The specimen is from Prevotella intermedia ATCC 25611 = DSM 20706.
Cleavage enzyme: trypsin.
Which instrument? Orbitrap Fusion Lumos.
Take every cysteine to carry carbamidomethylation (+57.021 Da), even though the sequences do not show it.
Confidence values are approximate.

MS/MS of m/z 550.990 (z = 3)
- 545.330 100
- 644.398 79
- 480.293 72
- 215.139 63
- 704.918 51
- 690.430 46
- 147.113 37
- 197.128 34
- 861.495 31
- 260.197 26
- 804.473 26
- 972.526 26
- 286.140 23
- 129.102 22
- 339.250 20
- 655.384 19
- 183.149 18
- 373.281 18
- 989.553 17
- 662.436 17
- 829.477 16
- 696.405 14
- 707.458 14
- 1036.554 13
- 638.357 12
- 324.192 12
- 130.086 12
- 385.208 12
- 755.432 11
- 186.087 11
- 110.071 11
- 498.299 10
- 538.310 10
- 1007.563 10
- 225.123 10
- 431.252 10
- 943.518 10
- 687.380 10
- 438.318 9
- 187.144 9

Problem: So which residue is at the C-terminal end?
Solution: Residue: lysine (K).

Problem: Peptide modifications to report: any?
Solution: No, nothing to report.

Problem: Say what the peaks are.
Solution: 129.102 = y1-H2O; 130.086 = y1-NH3; 147.113 = y1; 186.087 = int. GQ; 187.144 = y3^2; 215.139 = a2; 225.123 = b2-H2O; 260.197 = y2; 286.140 = int. GDL; 324.192 = b3-H2O; 373.281 = y3; 385.208 = int. VGDL; 431.252 = b8-H2O^2; 480.293 = b4-H2O; 498.299 = b4; 545.330 = y5; 644.398 = y6; 655.384 = y12^2; 687.380 = b13-H2O^2; 690.430 = b6-H2O; 696.405 = y13-NH3^2; 704.918 = y13^2; 755.432 = y7-NH3; 804.473 = b7-H2O; 829.477 = y8; 861.495 = b8-H2O; 943.518 = y9; 989.553 = b9-H2O; 1007.563 = b9

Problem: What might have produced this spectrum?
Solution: EIVRPINGQVGDLLK
Conf.: very high, 99%
Lower-ranked matches: n/a

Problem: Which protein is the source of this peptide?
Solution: Pyruvate:ferredoxin (Flavodoxin) oxidoreductase (nifJ, A0A2M8TLQ2), residues 641 to 655; it is shared, with other genes numbering 2.